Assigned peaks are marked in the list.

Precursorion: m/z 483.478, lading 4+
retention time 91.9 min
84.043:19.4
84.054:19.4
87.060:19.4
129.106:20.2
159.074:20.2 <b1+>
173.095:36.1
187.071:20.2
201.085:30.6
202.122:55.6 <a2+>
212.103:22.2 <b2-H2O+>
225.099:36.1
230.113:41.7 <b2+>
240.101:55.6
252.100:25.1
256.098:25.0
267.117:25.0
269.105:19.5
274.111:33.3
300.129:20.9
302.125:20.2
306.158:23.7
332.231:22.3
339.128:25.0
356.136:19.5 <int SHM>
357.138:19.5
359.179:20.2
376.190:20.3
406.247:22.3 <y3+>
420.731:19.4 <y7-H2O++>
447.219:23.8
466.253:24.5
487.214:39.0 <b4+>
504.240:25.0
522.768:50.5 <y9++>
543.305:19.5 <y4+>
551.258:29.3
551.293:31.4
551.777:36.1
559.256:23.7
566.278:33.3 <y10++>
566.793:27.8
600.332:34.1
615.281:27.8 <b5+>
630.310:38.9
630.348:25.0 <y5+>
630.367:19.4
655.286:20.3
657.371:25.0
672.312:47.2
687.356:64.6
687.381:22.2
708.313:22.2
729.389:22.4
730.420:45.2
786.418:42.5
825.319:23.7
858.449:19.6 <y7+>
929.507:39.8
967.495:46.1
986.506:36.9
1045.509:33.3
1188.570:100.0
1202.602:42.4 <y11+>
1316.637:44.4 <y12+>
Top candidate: [Carbamidomethyl]-TAEQQNASDAEVSHMKK
Estimated confidence: very likely
Elemental formula: C77H127N25O31S; Order not fixed by the main ion series: E3-Q4, D9-A10, E11-V12, M15-K17

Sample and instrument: The sample: organism: Helicobacter pylori. Digestion protease: trypsin.